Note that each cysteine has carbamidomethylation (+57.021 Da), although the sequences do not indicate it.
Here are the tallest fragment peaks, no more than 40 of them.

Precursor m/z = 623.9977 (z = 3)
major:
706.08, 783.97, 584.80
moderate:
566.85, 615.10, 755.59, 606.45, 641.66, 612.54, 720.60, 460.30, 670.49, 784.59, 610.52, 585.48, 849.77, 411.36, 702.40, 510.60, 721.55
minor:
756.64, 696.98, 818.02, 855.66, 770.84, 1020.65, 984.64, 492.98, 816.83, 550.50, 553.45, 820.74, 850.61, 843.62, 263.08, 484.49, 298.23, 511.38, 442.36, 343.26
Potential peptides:
  GDMGVEIPPEK(+8)VPMVQK(+8) (confidence 90%)
Precursor error: +0.1 ppm
Backbone bonds with an ion: 7 of 16
Protein: Pyruvate kinase (pyk, Q99TG5)
Position in protein: 244-260
Protein's organism: Staphylococcus aureus
Observed mass: 1868.971 Da
Order not shown by the fragments: G1-D2, P8-V12, P13-K17
Ions assigned:
y5: 610.52
y10++: 584.80
y11++ +I: 641.66
y12++ +E: 706.08
y13++ +V: 755.59
y14++ +G: 783.97
y15+++ +M: 566.85
b5: 460.30
b7 +EI: 702.40
y12-H2O++: 696.98
b4-H2O: 343.26
b5-H2O: 442.36
b13-H2O++: 670.49
y15++ or b16-H2O++: 849.77

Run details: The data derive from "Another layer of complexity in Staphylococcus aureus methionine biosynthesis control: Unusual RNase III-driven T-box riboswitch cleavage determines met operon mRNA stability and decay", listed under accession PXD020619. The sample analysed here came from Staphylococcus aureus subsp. aureus str. Newman. Sample details: strain: Newman; material: cells; medium: chemically defined medium without methionine; treatment: methionine addition after methionine deprivation; dose: 10 mM methionine. Peptides were generated by digestion with trypsin. Fragments were measured at unit resolution, so match them within 0.5 m/z.